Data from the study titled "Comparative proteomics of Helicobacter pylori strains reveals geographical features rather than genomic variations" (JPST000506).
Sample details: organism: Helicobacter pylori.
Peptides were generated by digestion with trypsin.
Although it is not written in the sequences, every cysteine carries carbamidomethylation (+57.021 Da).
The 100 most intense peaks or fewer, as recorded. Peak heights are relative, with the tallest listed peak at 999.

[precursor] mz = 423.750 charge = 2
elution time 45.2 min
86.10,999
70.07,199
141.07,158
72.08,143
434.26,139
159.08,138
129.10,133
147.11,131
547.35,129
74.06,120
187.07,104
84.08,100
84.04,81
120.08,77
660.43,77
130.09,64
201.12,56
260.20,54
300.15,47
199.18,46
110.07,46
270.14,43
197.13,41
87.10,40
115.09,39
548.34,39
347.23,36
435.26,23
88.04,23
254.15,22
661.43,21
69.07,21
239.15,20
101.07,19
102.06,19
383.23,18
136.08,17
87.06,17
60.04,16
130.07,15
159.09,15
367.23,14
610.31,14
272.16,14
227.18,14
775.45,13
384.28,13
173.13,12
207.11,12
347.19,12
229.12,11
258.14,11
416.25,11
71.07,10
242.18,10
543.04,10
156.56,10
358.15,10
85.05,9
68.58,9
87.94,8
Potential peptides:
1) ADLLSSLK (prob. 0.99)
Mods: none
Molecular formula: C37H67N9O13
Monoisotopic mass: 845.4858 Da
Fragment assignments: immonium S (60.04) | immonium K-NH3 (84.08) | immonium L/I (86.10) | immonium L/I isotope (87.10) | immonium D (88.04) | y1-H2O (129.10) | y1-NH3 (130.09) | y1 (147.11) | a2 (159.08) | int LS-CO (173.13) | b2 (187.07) | int LL-CO (199.18) | int LS (201.12) | int LL (227.18) | int DL (229.12) | y2-H2O (242.18) | y2 (260.20) | a3 (272.16) | b3 (300.15) | y3 (347.23) | y4-H2O (416.25) | y4 (434.26) | y4 isotope (435.26) | y5 (547.35) | y6 (660.43) | y6 isotope (661.43) | y7 (775.45)